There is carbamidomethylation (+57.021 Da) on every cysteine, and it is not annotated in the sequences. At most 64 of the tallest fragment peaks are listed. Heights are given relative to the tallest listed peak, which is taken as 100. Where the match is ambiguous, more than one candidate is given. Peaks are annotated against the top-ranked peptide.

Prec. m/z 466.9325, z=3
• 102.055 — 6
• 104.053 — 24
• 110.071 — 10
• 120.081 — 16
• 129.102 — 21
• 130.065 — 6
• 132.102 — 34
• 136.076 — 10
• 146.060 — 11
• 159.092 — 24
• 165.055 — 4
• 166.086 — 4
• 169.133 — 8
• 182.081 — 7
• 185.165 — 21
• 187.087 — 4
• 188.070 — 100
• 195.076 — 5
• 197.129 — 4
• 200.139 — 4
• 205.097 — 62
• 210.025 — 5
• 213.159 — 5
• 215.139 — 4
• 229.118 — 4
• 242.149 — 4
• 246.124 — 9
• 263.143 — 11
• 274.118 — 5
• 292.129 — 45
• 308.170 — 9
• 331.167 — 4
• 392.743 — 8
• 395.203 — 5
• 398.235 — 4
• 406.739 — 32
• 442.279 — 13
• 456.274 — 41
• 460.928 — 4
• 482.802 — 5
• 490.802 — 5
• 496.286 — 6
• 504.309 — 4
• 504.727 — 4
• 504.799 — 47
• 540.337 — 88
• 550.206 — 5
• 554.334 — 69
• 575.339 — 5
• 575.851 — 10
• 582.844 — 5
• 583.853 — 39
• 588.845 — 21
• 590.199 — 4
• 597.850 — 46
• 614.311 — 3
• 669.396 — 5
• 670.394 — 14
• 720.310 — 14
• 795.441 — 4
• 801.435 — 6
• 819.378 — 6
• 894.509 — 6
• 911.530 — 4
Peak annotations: y1 at 205.097; y2 at 292.129; b7(2+) at 406.739; b8(2+) at 456.274; b9(2+) at 504.799; b10(2+) at 554.334; b11(2+) at 597.850; y1-H2O at 187.087; y2-H2O at 274.118; b2-NH3(2+) at 120.081; b7-NH3 at 795.441; b8-NH3 at 894.509; b9-NH3(2+) at 496.286; b11-H2O(2+) at 588.845; prec-H2O(3+) at 460.928; int(VP-CO) at 169.133; int(VP) at 197.129; int(EV) at 229.118; Imm-E at 102.055; Imm-W at 159.092
ID: RVVRATEVPVSW
Match probability: 90%
Modifications: none; Formula: C63H103N19O17; Theoretical neutral mass: 1397.7779 Da; Stretches of unproven order: R1-E7

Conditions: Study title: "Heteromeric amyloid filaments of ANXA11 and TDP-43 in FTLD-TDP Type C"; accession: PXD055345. The origin of the sample is Homo sapiens. The sample: material: prefrontal cortex, sarkosyl-insoluble filament extract; clinical group: FTLD-TDP type C; extract: sarkosyl-insoluble, chymotrypsin digest; fraction: 1. Enzymatic digestion was performed using chymotrypsin. Mass spectrometer: Q Exactive Plus. Fragmentation method: HCD.